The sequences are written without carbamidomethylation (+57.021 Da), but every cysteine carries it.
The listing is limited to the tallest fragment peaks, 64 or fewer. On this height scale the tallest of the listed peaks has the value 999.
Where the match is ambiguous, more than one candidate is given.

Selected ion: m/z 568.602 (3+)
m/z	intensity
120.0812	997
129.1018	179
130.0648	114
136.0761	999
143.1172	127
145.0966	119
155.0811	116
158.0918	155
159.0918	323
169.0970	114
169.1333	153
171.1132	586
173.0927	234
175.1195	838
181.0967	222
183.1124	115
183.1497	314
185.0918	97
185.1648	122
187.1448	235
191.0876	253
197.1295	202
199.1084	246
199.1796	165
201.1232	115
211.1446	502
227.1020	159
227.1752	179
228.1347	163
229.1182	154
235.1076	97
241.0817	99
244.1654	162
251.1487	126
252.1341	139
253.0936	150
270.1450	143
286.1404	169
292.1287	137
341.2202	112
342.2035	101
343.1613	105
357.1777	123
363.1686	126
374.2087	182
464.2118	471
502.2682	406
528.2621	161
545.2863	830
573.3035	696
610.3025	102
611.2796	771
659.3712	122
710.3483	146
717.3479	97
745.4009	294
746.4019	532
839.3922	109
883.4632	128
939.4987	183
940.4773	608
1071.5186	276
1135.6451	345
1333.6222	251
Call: (+26)-LAYQAYEEVFSSDR, 90%
Calculated mass: 1702.7839 Da | Source protein: Transaldolase (tal2, A0ABY3ZE15) | Neutral mass: 1702.784 Da | Stretches of unproven order: L1-A2, Y6-E7, S11-D13
Explained peaks:
mz,ion
136.0761,immonium Y
120.0812,immonium F
175.1195,y1
611.2796,y5
573.3035,b5
211.1446,b2
464.2118,y4
502.2682,b4
183.1497,a2
374.2087,b3
158.0918,y1-NH3
710.3483,y6
363.1686,int. AYQ
839.3922,y7

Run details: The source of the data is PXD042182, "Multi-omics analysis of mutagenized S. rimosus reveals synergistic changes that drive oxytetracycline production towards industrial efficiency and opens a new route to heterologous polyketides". Origin (species): Streptomyces rimosus subsp. rimosus. Protease for the digest: trypsin. Measured on Q Exactive HF. Processing: isotope clusters collapsed and converted to charge 1; other peaks left as measured.